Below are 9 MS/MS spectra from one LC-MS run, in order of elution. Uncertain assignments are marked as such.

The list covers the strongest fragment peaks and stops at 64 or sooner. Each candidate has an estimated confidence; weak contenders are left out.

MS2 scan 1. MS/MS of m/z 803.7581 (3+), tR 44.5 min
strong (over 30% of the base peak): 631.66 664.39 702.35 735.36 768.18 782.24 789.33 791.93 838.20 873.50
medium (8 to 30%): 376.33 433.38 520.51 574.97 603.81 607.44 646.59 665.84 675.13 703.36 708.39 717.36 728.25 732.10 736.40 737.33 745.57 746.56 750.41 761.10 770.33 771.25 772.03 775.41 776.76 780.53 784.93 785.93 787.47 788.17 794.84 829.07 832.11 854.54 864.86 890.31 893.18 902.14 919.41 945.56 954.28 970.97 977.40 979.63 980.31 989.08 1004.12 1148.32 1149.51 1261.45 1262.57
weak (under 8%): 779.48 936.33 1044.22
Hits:
1. [TMT6plex]-QSSAVSTSGN[Deamidated]LNGGIAAGSSGK[TMT6plex], 0.60
2. [TMT6plex]-QSSAVSTSGNLN[Deamidated]GGIAAGSSGK[TMT6plex], 0.10
The fragments leave the site open.
Annotated peaks (top candidate):
ion	m/z
y1	376.33
y2	433.38
y3	520.51
y4	607.44
y5	664.39
y6	735.36
y8	919.41
y17^2	854.54
b5	702.35
b6	789.33
b7	890.31
b8	977.40
b11^2	631.66
b16^2	838.20
b17^2	873.50
b18^2	902.14
b19^2	945.56
b20^2	989.08
b16-18^2	829.07
b18-18^2	893.18
b19-18^2	936.33
b5 M+1	703.36
y6 M+1	736.40

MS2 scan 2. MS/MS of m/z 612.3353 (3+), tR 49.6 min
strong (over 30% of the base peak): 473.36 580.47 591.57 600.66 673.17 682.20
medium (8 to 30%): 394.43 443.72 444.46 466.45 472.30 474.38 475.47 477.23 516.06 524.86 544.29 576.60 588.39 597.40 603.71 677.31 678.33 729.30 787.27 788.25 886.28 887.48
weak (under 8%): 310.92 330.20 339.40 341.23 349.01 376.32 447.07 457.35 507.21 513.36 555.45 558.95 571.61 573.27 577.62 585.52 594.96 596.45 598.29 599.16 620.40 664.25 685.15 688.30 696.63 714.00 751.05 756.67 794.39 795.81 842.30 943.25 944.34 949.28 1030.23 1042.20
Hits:
1. [TMT6plex]-ALNC[Carbamidomethyl]VVGSQGM[Oxidation]PK[TMT6plex], 0.99
Modified residues: a TMT 6/10/11-plex tag on the N-terminus, carbamidomethylation on C4, oxidation on M11 and a TMT 6/10/11-plex tag on K13
Share of listed intensity explained: 45%
Order taken from the database: A1-C4, S8-Q9
Annotated peaks:
ion	m/z
y1	376.32
y2	473.36
y3	620.40
y4	677.31
y7	949.28
y8^2	524.86
b4	688.30
b5	787.27
b6	886.28
b6^2	443.72
b7^2	472.30
b11^2	682.20
y2 M+1	474.38
y4 M+1	678.33
b5 M+1	788.25
b6 M+1	887.48

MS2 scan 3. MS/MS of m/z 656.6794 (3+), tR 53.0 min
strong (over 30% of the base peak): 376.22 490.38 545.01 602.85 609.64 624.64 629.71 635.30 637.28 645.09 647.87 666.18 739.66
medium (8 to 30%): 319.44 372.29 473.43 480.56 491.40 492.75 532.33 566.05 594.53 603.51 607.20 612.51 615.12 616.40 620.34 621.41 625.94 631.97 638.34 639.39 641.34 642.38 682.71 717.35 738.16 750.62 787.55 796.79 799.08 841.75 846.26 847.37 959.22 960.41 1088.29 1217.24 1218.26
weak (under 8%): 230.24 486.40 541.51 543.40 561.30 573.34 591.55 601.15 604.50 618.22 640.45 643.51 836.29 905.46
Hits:
1. [TMT6plex]-QQSGSELEELM[Oxidation]NK[TMT6plex] via the M+1 peak, 0.99
Modified residues: a TMT 6/10/11-plex tag on the N-terminus, oxidation on M11 and a TMT 6/10/11-plex tag on K13
Share of listed intensity explained: 42%
Order taken from the database: Q1-Q2, G4-S5
Annotated peaks:
ion	m/z
y1	376.22
y2	490.38
y3	637.28
y3^2	319.44
y4	750.62
y7^2	561.30
y8^2	625.94
b2	486.40
b3	573.34
b5	717.35
b6	846.26
b7^2	480.56
b8	1088.29
b8^2	545.01
b9^2	609.64
b10^2	666.18
b11^2	739.66
y3-17	620.34
b12-18^2	787.55
y2 M+1	491.40
y3 M+1	638.34
b6 M+1	847.37

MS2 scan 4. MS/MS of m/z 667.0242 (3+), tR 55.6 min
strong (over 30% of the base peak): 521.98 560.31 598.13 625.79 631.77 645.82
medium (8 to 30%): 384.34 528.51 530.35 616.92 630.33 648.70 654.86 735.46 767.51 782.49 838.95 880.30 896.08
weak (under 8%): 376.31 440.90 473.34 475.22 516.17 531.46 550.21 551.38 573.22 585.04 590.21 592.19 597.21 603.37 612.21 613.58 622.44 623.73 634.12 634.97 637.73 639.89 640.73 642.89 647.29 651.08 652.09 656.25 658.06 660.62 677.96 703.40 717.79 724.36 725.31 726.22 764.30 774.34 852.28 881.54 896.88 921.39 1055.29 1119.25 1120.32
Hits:
1. [TMT6plex]-GETIHIPTM[Oxidation]EN[Deamidated]GPK[TMT6plex], 0.98
Modified residues: a TMT 6/10/11-plex tag on the N-terminus, oxidation on M9, deamidation on N11 and a TMT 6/10/11-plex tag on K14
Share of listed intensity explained: 28%
Order taken from the database: G1-I4, P7-T8
Annotated peaks:
ion	m/z
y1	376.31
y2	473.34
y3	530.35
y5	774.34
y6	921.39
y8^2	560.31
y9^2	616.92
b4	630.33
b5	767.51
b5^2	384.34
b6	880.30
b10^2	677.96
b11^2	735.46
y3 M+1	531.46

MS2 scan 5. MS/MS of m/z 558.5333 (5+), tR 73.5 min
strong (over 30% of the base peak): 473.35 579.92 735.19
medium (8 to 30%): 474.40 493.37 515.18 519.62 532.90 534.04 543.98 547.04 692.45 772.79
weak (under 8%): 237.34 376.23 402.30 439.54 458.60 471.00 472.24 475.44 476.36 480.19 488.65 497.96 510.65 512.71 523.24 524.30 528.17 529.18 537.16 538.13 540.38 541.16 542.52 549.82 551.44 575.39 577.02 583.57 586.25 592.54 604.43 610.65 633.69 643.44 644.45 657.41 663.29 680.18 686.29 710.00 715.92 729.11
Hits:
1. [TMT6plex]-K[TMT6plex]PRPPPALGPEETSASAGLPK[TMT6plex] via the M+1 peak, 0.99
Modified residues: a TMT 6/10/11-plex tag on the N-terminus, a TMT 6/10/11-plex tag on K1 and a TMT 6/10/11-plex tag on K21
Share of listed intensity explained: 40%
Order taken from the database: K1-S16, G18-L19
Annotated peaks:
ion	m/z
y1	376.23
y2	473.35
y4	643.44
b16^3	692.45
b19^3	772.79
b18^3 or b10^2	735.19
y2 M+1	474.40
y4 M+1	644.45

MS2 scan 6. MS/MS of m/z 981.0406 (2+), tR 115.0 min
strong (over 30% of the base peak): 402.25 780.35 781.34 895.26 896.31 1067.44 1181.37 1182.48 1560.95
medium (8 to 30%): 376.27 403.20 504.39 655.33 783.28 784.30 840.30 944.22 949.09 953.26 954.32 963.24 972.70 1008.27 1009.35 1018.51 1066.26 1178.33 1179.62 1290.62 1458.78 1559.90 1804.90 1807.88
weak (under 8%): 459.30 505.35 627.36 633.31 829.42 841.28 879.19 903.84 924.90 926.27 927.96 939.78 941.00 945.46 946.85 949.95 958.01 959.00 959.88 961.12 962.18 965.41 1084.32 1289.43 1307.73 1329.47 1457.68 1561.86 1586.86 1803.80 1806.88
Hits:
1. [TMT6plex]-GDGPVQGIIN[Deamidated]FEQK[TMT6plex], 0.99
Modified residues: a TMT 6/10/11-plex tag on the N-terminus, deamidation on N10 and a TMT 6/10/11-plex tag on K14
Share of listed intensity explained: 42%
Order taken from the database: G1-D2, G3-V5
Annotated peaks:
ion	m/z
y1	376.27
y2	504.39
y3	633.31
y5	895.26
y6	1008.27
y8	1178.33
y12	1559.90
b2	402.25
b5	655.33
b6	783.28
b7	840.30
b8	953.26
b9	1066.26
b10	1181.37
b12	1457.68
y9-17	1289.43
a5	627.36
y4 or y12^2	780.35
prec-17^2	972.70
b2 M+1	403.20
y2 M+1	505.35
b7 M+1	841.28

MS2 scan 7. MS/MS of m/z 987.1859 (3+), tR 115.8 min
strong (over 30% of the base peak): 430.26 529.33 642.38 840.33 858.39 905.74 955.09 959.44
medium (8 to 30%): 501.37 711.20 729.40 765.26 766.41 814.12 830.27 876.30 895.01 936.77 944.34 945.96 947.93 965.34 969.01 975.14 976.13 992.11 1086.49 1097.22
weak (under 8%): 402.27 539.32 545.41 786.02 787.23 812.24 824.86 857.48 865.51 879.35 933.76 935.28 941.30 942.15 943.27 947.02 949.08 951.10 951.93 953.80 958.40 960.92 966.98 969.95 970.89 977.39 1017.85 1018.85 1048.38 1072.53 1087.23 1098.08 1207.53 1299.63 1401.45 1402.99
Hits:
1. [TMT6plex]-MAIVESDPEEENYK[TMT6plex]VPEYK[TMT6plex] via the M+2 peak, 0.55
Annotated peaks:
ion	m/z
y2	539.32
y4	765.26
y12^2	992.11
y14^3	729.40
b3	545.41
b8	1072.53
b15^2	1097.22
y4 M+1	766.41

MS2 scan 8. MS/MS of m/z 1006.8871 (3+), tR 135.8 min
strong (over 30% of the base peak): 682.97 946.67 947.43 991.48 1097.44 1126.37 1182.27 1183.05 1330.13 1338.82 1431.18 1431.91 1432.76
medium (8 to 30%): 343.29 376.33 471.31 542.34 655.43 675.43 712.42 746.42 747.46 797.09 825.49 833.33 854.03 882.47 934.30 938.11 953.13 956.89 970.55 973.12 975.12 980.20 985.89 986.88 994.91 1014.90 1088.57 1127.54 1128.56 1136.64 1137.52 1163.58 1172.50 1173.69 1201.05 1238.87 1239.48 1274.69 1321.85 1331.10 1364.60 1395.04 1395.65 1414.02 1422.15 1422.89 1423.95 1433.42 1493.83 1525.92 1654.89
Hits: no reliable match

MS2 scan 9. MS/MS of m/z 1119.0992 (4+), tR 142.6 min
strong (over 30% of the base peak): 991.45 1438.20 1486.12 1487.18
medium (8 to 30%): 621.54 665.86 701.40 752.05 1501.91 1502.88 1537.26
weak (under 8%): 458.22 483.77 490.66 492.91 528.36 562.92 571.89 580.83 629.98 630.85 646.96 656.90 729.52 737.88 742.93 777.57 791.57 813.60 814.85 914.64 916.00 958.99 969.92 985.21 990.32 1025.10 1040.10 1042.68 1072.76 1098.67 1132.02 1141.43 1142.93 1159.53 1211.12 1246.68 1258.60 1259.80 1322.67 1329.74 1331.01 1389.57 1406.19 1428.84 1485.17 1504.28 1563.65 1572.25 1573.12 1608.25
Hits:
1. [TMT6plex]-IFPPETSASVAATPPPSTASAPAAVNSSASADK[TMT6plex]PLSN[Deamidated]M[Oxidation]K[TMT6plex] via the M+1 peak, 0.60
2. [TMT6plex]-IFPPETSASVAATPPPSTASAPAAVN[Deamidated]SSASADK[TMT6plex]PLSNM[Oxidation]K[TMT6plex] via the M+1 peak, 0.10
3. [TMT6plex]-IFPPETSASVAATPPPSTASAPAAVNSSASADK[TMT6plex]PLSNM[Oxidation]K[TMT6plex] via the M+2 peak, 0.10
Deamidation and a 13C precursor both add about 1 Da.
Annotated peaks (top candidate):
ion	m/z
y20^2	1211.12
y24^2	1389.57
y25^2	1438.20
y26^2	1486.12
y26^3	991.45
y27^2	1537.26
y27^3	1025.10
y29^2	1608.25
b5	813.60
b6	914.64
b8	1072.76
b11	1329.74
b11^2	665.86
b13	1501.91
y3-17	621.54
b13 M+1	1502.88

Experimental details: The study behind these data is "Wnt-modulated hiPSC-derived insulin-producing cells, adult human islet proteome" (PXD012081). The sample is from Homo sapiens. Conditions of this sample: run type: fraction series; material: hiPSC-derived pancreatic endocrine cells and adult pancreatic islets (mixed in TMT pool); extract: basic pH reversed-phase peptide fraction. Proteolytic enzyme: trypsin. Tandem mass spectra were obtained on Orbitrap Fusion by means of CID fragmentation. Low-resolution MS/MS; allow 0.5 m/z on fragment masses.